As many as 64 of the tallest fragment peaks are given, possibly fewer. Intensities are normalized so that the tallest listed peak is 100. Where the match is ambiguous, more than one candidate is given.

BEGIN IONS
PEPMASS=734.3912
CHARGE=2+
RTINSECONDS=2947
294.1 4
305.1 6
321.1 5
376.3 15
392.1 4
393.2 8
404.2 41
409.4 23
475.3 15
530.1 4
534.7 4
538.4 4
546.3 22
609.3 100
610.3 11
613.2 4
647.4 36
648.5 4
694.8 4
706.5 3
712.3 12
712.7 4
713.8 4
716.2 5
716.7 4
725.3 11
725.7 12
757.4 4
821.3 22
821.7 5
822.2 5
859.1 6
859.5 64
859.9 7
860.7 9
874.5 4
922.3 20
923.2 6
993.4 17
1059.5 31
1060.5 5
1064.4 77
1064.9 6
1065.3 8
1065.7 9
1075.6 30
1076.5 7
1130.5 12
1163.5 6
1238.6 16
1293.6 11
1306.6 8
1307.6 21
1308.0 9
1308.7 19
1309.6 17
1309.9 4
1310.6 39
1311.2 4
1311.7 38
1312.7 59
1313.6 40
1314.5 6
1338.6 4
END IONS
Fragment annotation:
- 409.4: y(3)+
- 538.4: y(4)+
- 609.3: y(5)+
- 305.1: y(5)++
- 821.3: y(7)+
- 922.3: y(8)+
- 993.4: y(9)+
- 1064.4: y(10)+
- 404.2: b(1)+
- 475.3: b(2)+
- 546.3: b(3)+
- 647.4: b(4)+
- 859.5: b(6)+
- 1059.5: b(8)+
- 1130.5: b(9)+
- 1293.6: b(10)+
- 321.1: y(2)-NH3+
- 392.1: y(3)-NH3+
- 376.3: a(1)+
- 725.3: p-H2O++
- 610.3: y(5)+ iso1
- 648.5: b(4)+ iso1
- 923.2: y(8)+ iso1
- 1060.5: b(8)+ iso1
Best candidate: [TMTpro]-VAATPDAEAYR
How sure: confident, 99%
Alternatives: none
Elemental formula: C58[13C]7H103N15[15N]2O21; Monoisotopic mass: 1466.7690 Da; Precursor mass error: -0.8 ppm; Protein: Long-chain-fatty-acid--CoA ligase (KY5_2677c, A0A291Q882); Location: 23-33; Organism: Streptomyces formicae

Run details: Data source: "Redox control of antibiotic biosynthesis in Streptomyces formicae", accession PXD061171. Sample: Streptomyces formicae. Experimental condition: material: whole-cell biomass; medium: SFM agar; time: 5 days growth. Cleavage enzyme: trypsin. How were the spectra acquired? On Orbitrap Eclipse, using CID. The fragment scans are low resolution (about ±0.5 m/z).